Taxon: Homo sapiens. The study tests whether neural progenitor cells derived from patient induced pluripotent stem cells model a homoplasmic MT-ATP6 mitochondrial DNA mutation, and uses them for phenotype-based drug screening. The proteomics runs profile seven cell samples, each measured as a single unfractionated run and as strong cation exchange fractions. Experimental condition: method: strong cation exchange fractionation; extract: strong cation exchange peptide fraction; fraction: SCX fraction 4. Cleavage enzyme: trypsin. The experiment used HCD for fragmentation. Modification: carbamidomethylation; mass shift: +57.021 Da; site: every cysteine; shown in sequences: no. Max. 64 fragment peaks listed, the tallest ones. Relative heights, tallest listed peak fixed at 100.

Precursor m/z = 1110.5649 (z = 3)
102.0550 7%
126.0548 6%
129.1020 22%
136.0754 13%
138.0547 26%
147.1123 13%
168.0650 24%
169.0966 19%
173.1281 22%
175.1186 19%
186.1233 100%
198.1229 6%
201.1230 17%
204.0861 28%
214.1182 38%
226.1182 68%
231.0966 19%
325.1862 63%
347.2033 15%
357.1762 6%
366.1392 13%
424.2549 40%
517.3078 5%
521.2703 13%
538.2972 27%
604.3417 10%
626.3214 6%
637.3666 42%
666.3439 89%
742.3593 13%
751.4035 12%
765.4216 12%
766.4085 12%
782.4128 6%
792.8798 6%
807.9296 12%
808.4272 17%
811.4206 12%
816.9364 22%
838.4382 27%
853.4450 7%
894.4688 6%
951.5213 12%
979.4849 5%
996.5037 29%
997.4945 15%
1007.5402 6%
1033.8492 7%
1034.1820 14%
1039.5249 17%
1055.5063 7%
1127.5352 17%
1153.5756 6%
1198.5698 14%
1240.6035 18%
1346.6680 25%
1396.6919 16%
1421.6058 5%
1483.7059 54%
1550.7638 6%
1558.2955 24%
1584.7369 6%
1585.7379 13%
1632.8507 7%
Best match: NVPQVVNVQELKN[+0.9840]NPATPSTAMGSSVPYSTAK (40%); NVPQVVNVQELKNN[+0.9840]PATPSTAMGSSVPYSTAK (30%); NVPQVVNVQELKNNPATPSTAMGSSVPYSTAK picked at isotope +1 (15%); something unlisted (15%)
Assigned peaks for the first candidate: Imm-E 102.0550 | y1-H2O 129.1020 | Imm-Y 136.0754 | y1 147.1123 | PA internal 169.0966 | a2 186.1233 | PQ-CO internal 198.1229 | y2-NH3 201.1230 | b2 214.1182 | PQ internal 226.1182 | VPQ internal 325.1862 | VQE internal 357.1762 | VPQV internal 424.2549 | b5-NH3 521.2703 | b5 538.2972 | b6 637.3666 | y6 666.3439 | y15 2+ 742.3593 | b7 751.4035 | y7 765.4216 | y16 2+ 792.8798 | y10-NH3 979.4849 | y10 996.5037 | y30 3+ 1039.5249 | y21 2+ 1055.5063 | y11 1127.5352 | y12 1198.5698 | y24 2+ 1240.6035 | y27 2+ 1396.6919 | y15 1483.7059 | y16 1584.7369